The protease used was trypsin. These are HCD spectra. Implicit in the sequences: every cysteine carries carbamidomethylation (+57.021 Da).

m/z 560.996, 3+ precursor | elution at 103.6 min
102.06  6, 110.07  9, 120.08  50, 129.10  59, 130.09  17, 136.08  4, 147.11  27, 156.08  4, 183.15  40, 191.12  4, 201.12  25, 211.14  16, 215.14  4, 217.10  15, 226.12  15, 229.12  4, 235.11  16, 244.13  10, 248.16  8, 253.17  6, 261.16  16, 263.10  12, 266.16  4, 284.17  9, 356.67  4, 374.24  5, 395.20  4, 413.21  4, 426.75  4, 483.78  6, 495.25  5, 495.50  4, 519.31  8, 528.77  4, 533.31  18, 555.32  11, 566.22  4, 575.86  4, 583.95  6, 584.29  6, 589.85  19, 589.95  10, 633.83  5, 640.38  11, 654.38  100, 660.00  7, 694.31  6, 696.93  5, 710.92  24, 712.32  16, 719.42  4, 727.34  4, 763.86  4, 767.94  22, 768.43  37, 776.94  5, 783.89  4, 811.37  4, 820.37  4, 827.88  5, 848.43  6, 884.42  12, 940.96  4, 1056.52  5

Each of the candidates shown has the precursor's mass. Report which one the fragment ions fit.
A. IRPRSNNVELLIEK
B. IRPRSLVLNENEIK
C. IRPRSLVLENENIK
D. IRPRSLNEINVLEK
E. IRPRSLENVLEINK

IRPRSLENVLEINK (E).

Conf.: almost certain, 99%
Peaks accounted for: 147.11 = y1 | 261.16 = y2 | 374.24 = y3 | 426.75 = b7^2 | 483.78 = b8^2 | 533.31 = b9^2 | 589.85 = b10^2 | 654.38 = b11^2 | 710.92 = b12^2 | 767.94 = b13^2 | 129.10 = y1-H2O | 130.09 = y1-NH3 | 244.13 = y2-NH3 | 253.17 = b2-NH3 | 555.32 = precursor-NH3^3 | 102.06 = immonium E | 768.43 = b13^2 isotope